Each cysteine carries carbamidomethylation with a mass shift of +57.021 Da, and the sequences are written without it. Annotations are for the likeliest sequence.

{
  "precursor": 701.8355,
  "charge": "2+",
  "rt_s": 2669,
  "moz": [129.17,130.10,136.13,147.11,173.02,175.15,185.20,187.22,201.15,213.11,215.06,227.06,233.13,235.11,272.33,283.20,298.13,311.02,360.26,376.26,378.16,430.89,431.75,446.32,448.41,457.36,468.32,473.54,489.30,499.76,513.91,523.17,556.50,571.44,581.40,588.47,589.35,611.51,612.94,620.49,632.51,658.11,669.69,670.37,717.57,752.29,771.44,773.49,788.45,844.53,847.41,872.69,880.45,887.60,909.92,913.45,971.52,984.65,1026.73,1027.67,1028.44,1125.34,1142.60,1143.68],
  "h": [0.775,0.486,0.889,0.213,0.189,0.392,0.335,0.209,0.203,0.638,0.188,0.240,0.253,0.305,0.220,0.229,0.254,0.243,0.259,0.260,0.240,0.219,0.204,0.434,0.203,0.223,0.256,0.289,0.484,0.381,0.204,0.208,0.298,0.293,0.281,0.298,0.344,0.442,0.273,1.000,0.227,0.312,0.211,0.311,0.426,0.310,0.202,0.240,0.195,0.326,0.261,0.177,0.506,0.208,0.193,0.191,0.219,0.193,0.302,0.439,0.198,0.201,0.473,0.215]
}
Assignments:
  147.11 y1+ +K
  489.30 y4+ +GRE
  588.47 y5+ +V
  717.57 y6+ +E
  880.45 y7+ +Y
  1027.67 y8+ +F
  1142.60 y9+ +D
  620.49 y10++ +P
  376.26 b3+ +YPD
  523.17 b4+ +F
  971.52 b8+
  129.17 y1-H2O+
  571.44 y5-NH3+
  233.13 a2+
  1143.68 y9+ iso1
Suggested sequence: YPDFYEVGREK, confident, 98%
Mods: none | Calculated mass: 1401.6565 Da | Mass error: -0.0 ppm | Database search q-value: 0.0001 | Precursor neutral mass: 1401.656 Da | Order taken from the database: R9-E10

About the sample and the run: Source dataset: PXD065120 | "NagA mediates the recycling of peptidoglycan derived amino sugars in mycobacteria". Sample species: Mycolicibacterium smegmatis. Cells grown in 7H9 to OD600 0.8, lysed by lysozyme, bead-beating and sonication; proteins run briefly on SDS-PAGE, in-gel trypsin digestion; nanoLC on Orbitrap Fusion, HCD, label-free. Experimental condition: material: whole cells; medium: Middlebrook 7H9; time: mid-exponential phase (OD600 0.8); genotype: wild type. The enzyme used for digestion was trypsin. Instrument of acquisition: Orbitrap Fusion. Fragment tolerance: 0.5 m/z.